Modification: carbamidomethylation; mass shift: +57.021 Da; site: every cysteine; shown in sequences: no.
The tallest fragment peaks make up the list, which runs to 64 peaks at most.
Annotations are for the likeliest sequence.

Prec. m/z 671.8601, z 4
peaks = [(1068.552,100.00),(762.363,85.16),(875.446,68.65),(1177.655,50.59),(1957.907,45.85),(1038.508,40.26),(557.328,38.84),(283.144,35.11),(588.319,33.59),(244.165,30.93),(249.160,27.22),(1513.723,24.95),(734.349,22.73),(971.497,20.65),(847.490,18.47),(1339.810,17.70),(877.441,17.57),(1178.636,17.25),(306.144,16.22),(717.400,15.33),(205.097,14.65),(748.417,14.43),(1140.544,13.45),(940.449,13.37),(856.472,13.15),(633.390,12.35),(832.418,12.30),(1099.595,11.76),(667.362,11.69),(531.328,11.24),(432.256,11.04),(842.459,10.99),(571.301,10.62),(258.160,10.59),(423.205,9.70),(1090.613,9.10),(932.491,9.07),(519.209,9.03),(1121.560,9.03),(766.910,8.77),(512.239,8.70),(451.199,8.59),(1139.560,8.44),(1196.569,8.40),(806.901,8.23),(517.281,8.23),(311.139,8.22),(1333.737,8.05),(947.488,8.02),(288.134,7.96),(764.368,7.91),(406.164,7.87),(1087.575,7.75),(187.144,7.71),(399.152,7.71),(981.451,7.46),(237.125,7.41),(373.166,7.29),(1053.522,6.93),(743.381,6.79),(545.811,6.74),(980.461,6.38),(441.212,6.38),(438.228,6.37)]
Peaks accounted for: y6 633.390, y7 +D 748.417, y8 +V 847.490, y11 +GSV 1090.613, y11 2+ 545.811, y12 +S 1177.655, y14 +GV 1333.737, y14 2+ 667.362, y16 2+ +AQ 766.910, b2 +YF 311.139, b8 940.449, b9 +L 1053.522, y24-H2O 2+ 1178.636, a2 283.144
Peptide call: YFSEADKVLVAQGVSGSVVDKGSITK
Probability correct: 0.90
Formula: C119H194N30O40
Monoisotopic mass: 2683.4069 Da
Mass error: +1.6 ppm
Matched intensity: 19%
Bond coverage: 10 of 25
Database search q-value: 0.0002
Protein: Inosine-5'-monophosphate dehydrogenase (IMH3, Q59Q46)
Location: 436-461
Stretches of unproven order: Y1-F2, S3-V8, A11-Q12, G13-V14, G16-V18, K21-K26

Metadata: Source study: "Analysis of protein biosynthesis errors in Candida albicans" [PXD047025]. The sample was obtained from Candida albicans. Experimental condition: strain: T0; genotype: wild type; material: cells; medium: YPD; time: exponential phase (OD 1.0-1.5). Proteins were cut into peptides with trypsin. Measurements were performed with Q Exactive as the instrument.